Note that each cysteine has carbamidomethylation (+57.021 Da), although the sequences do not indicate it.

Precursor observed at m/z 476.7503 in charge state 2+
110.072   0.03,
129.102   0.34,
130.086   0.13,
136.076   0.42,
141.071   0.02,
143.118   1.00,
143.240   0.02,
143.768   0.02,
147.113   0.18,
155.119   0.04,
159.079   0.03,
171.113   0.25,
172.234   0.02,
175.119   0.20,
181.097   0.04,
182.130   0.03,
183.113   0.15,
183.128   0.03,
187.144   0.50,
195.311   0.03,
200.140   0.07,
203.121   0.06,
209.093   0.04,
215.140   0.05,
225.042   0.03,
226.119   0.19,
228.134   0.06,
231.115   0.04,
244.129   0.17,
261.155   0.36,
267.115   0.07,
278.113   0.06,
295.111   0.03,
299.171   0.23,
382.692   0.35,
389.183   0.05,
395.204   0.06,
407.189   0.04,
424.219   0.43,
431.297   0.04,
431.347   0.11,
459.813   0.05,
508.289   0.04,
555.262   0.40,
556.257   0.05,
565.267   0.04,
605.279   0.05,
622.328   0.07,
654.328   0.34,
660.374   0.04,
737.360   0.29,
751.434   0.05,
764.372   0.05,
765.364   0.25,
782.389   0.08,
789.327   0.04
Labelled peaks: 143.12: a2; 424.22: y3; 136.08: immonium Y; 555.26: y4; 261.16: y2; 129.10: y1-H2O; 654.33: y5; 765.36: y6-NH3; 171.11: b2; 299.17: b3; 147.11: y1; 244.13: y2-NH3; 130.09: y1-NH3; 782.39: y6; 267.12: internal MY-CO; 200.14: internal QV-CO; 278.11: internal YN; 228.13: internal QV; 203.12: internal VM-CO; 407.19: y3-NH3; 231.12: internal VM; 295.11: internal MY
Putative peptide: GLQVMYNK
Certainty: confident, 99%
Matched intensity: 64% | Backbone bonds with an ion: 6 of 7 | Order not shown by the fragments: G1-L2

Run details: The sample was sourced from Homo sapiens. Acquired with HCD fragmentation.